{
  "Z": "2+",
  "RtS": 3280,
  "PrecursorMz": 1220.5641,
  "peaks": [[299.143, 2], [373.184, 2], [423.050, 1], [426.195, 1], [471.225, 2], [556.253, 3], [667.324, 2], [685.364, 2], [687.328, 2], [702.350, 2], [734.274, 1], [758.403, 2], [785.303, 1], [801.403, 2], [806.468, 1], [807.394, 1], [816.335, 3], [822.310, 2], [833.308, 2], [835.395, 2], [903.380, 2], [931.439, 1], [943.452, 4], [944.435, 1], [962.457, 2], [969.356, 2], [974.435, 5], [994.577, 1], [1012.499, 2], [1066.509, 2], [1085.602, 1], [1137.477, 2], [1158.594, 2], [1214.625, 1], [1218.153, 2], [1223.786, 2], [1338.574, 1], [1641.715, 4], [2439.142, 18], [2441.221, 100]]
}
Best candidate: NQVETLNYLDIYASEMSYMR, 0.90
Chemical formula: C106H162N26O36S2
Theoretical neutral mass: 2439.1086 Da
Precursor error: +2.0 ppm
Intensity explained: 11%
Source protein: SusC-like TonB-dependent receptor (Fjoh_4671, A5FAV4)
Organism: Flavobacterium johnsoniae
Precursor neutral mass: 2439.114 Da
Order not fixed by the main ion series: N1-E4, T5-L6, L9-I11, Y12-A13, E15-M16, S17-R20
Peak identities: 1641.715 (y13), 816.335 (y6), 556.253 (y4), 471.225 (b4), 903.380 (y7), 685.364 (b6), 962.457 (b8), 1137.477 (y9), 944.435 (b8-H2O)

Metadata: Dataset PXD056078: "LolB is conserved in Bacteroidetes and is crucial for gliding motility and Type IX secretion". This sample is of Flavobacterium johnsoniae origin. Proteins were subjected to digestion with trypsin. Recorded on timsTOF Pro.